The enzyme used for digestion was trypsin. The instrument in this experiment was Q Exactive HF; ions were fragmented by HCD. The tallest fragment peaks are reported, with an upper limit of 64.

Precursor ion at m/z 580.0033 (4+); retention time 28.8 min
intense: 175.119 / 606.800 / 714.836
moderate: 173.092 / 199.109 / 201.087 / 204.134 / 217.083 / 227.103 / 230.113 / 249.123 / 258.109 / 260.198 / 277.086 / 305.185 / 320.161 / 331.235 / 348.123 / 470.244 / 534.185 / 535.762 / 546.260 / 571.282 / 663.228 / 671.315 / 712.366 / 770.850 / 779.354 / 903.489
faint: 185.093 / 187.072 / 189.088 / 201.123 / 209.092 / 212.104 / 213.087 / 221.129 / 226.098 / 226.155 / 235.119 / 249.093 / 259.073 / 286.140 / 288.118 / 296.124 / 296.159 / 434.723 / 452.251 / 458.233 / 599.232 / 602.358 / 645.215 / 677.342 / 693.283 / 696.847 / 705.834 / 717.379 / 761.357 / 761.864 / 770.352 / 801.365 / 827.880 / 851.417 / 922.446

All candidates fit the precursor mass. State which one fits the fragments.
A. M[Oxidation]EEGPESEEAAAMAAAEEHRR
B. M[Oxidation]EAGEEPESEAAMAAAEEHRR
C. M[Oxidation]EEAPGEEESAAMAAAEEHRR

The answer is M[Oxidation]EAGEEPESEAAMAAAEEHRR, option B. Ion matches (b and y): 7 for A, 14 for B and 9 for C.

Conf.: confident, 99%
Explained peaks: y1 (175.119) | y7++ (434.723) | y8++ (470.244) | y9++ (535.762) | y10++ (571.282) | y11++ (606.800) | y12++ (671.315) | y13++ (714.836) | y14++ (779.354) | y15++ (827.880) | b2 (277.086) | b3 (348.123) | b5 (534.185) | b6 (663.228) | y7-NH3 (851.417) | y8-NH3 (922.446) | y13-H2O++ (705.834) | y14-H2O++ (770.352) | y14-NH3++ (770.850) | b2-CH4SO (213.087) | b2-H2O (259.073) | b6-CH4SO (599.232) | b6-H2O (645.215) | a2 (249.093) | EA-CO internal (173.092) | GE internal (187.072) | ES-CO internal (189.088) | EP-CO internal (199.109) | EA internal (201.087) | EP-H2O internal (209.092) | ES internal (217.083) | EP internal (227.103) | EAG internal (258.109) | SEA internal (288.118)